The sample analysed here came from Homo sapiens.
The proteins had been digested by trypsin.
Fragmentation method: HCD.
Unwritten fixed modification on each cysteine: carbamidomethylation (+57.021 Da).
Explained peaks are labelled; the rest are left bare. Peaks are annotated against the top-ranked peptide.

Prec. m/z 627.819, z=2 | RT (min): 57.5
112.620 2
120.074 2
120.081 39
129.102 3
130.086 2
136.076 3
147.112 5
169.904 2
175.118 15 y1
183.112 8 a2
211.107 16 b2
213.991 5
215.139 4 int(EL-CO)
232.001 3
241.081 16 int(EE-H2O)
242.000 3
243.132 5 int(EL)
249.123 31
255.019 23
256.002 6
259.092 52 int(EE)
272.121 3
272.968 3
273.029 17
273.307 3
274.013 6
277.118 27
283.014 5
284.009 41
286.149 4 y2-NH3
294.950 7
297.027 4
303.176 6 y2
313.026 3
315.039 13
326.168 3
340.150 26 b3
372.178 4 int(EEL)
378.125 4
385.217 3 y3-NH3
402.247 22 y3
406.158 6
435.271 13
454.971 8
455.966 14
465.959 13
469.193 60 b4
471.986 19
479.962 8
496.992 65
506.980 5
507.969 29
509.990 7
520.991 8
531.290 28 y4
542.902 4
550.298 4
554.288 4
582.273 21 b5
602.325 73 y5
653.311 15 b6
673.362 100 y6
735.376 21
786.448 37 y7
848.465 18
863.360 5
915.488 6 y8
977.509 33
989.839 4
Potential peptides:
#1 [-17.0265]-QVEELAAEVQR, very strong
PTMs: cyclisation to pyroglutamate on the N-terminus
Molecular formula: C53H87N15O20
Share of listed intensity explained: 49%
Protein: Protein HEXIM2 (HEXIM2, Q96MH2)
Position in protein: 248-258
Precursor neutral mass: 1253.623 Da